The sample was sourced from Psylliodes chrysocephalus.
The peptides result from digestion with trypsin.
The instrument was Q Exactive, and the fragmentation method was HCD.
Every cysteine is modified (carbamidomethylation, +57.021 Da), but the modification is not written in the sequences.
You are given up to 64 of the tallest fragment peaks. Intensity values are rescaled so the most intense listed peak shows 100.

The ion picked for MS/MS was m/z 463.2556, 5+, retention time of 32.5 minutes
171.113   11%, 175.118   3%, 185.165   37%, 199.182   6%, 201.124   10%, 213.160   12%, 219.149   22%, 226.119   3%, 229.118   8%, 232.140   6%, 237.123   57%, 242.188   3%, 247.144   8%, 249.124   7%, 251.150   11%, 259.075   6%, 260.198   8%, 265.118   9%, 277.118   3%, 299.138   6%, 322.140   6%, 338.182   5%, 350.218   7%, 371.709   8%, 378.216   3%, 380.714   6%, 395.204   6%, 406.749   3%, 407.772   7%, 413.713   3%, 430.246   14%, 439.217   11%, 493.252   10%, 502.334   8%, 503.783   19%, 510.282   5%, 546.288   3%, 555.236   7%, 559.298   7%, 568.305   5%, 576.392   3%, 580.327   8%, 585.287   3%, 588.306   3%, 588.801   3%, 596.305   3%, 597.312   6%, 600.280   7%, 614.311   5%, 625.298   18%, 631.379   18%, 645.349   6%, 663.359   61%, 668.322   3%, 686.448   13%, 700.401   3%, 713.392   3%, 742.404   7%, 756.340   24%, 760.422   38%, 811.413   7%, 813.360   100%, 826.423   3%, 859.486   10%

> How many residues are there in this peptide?
It has 19 residues.

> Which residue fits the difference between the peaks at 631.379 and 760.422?
The residue mass of glutamate (E) is 129.043, which matches the gap of 129.043.

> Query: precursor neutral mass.
The value is 2311.242 Da, the product of (m/z − 1.00728) and 5.

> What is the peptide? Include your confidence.
#1 IVLHIKEDQTEFVEENKIK (prob. 99%)

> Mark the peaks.
mz,ion
760.422,y6
185.165,a2
503.783,y8²⁺
631.379,y5
430.246,y7²⁺
213.160,b2
859.486,y7
580.327,b10-H2O²⁺
371.709,y6-H2O²⁺
502.334,y4
260.198,y2
350.218,int(VLH)
742.404,y6-H2O
559.298,y9-H2O²⁺
380.714,y6²⁺
568.305,y9²⁺
242.188,y2-H2O
576.392,b5

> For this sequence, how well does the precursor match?
Theoretical m/z = 463.2557, thus error = -0.3 ppm.

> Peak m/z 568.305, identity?
Identity of m/z 568.305: y9²⁺ - the last 9 residues (EFVEENKIK), charge 2+.